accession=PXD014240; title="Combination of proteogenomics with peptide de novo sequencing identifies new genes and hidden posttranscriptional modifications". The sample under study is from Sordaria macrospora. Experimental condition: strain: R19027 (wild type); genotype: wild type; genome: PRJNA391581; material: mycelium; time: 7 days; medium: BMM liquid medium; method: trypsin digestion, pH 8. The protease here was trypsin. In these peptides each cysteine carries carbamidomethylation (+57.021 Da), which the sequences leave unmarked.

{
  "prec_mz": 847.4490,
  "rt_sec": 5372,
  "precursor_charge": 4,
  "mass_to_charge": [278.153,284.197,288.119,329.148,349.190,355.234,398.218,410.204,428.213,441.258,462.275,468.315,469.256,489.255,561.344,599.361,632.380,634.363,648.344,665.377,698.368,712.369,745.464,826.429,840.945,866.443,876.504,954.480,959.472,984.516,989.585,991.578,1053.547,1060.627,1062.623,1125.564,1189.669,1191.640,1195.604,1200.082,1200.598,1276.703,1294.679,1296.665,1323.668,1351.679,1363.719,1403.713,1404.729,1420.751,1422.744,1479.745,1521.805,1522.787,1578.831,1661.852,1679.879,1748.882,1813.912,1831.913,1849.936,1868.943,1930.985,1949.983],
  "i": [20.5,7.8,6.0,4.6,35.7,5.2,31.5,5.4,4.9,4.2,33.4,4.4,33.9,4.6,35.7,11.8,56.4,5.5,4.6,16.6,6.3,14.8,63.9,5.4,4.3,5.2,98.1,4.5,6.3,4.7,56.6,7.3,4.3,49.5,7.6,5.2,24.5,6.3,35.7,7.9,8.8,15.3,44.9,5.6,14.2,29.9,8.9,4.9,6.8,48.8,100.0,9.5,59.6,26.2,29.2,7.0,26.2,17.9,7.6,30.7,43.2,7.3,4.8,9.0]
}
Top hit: LFHAPVKDSEAVGAVGTSTVGSSEAIMLAVLAMK
Conf.: high, 99%
Modifications: none
Elemental formula: C149H248N38O47S2
Share of listed intensity explained: 78%
Cleavages seen: 21 of 33
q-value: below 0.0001
Taxon: Sordaria macrospora
Neutral mass: 3385.767 Da
Matched peaks: {"1422.744": "b14", "876.504": "y8", "745.464": "y7", "1521.805": "b15", "989.585": "y9", "632.380": "y6", "1060.627": "y10", "1420.751": "y14", "1294.679": "b12", "1849.936": "b19-H2O", "1195.604": "b11", "349.190": "y3", "561.344": "y5", "469.256": "b4", "462.275": "y4", "398.218": "b3", "1578.831": "b16", "1679.879": "b17", "1189.669": "y11", "278.153": "y2", "1748.882": "b18-H2O", "665.377": "b6", "1276.703": "y12", "1949.983": "b20-NH3", "284.197": "int(LAV)", "1661.852": "b17-H2O", "1404.729": "b14-H2O", "288.119": "int(SEA)", "355.234": "int(AVLA)", "441.258": "a4"}